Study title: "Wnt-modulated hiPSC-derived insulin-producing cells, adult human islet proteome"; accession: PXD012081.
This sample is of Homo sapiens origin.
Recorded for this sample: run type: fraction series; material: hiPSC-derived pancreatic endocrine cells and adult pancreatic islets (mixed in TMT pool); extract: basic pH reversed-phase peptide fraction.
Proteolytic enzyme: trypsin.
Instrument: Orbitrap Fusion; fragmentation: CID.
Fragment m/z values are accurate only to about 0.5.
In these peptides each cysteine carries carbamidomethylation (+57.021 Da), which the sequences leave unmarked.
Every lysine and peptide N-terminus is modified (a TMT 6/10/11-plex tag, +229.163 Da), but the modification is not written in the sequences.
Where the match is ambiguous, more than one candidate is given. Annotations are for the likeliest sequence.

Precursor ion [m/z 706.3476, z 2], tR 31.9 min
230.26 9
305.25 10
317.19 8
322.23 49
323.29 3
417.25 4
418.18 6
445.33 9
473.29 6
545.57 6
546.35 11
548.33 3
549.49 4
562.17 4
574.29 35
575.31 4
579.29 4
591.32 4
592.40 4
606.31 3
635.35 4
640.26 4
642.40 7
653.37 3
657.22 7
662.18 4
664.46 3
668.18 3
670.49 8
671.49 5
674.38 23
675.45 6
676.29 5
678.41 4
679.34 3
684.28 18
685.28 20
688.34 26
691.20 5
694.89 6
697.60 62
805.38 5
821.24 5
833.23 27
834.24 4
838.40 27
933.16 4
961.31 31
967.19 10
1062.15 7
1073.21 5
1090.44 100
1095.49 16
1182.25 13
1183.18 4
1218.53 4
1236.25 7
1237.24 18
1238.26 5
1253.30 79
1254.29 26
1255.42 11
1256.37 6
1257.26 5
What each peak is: 322.23 y2; 579.29 y4; 838.40 y6; 967.19 y7; 1095.49 y8; 548.33 y8^2+; 317.19 b1; 445.33 b2; 574.29 b3; 833.23 b5; 961.31 b6; 1090.44 b7; 305.25 y2-17; 562.17 y4-17; 684.28 b4-18; 685.28 b4-17; 417.25 a2; 546.35 a3; 674.38 a4; 805.38 a5; 697.60 precursor-18^2+; 575.31 b3 M+1; 834.24 b5 M+1
Peptide candidates:
  SQEQMQEFR (confidence 0.99)
Error: +3.0 ppm
Share of listed intensity explained: 58%
Protein: Alpha-actinin-4 (ACTN4, O43707)
Position in protein: 763-771
Protein's organism: Homo sapiens
Observed mass: 1410.681 Da
Residues the ladder does not order: Q4-M5, F8-R9